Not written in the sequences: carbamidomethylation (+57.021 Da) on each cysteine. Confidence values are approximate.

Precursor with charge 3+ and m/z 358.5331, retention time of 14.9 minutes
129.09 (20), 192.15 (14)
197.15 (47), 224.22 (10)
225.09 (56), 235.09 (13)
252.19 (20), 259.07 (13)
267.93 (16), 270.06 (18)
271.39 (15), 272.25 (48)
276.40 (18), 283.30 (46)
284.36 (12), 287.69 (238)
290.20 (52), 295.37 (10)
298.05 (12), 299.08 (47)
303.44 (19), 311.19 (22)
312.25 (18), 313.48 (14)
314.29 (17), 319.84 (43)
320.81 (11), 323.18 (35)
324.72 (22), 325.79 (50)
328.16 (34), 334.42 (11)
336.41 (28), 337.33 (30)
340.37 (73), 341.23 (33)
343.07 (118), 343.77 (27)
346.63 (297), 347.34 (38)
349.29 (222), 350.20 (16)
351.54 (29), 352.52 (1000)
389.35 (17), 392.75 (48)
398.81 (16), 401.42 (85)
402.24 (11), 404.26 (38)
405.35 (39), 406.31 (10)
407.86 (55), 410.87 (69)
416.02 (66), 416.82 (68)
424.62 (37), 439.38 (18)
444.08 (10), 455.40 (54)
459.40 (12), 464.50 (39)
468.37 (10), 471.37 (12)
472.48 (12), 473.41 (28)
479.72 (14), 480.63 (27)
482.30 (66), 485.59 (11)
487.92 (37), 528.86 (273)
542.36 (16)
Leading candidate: QLEEGKLEK
Probability: 0.99
Modifications: none
Calculated monoisotopic mass: 1072.5764 Da
Precursor mass error: +1.0 ppm
Explained intensity: 6%
Backbone bonds with an ion: 1 of 8
Neutral mass: 1072.577 Da
Assignments: 287.69 = y5++

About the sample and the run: Species: Staphylococcus aureus subsp. aureus str. Newman. Recorded for this sample: strain: Newman; material: cells; medium: chemically defined medium without methionine; treatment: methionine addition after methionine deprivation; dose: 10 mM methionine; time: 240 min after methionine addition; method: Orbitrap Elite, label-free. enzyme=trypsin. For these spectra the fragmentation method was CID. Fragment m/z values are accurate only to about 0.5.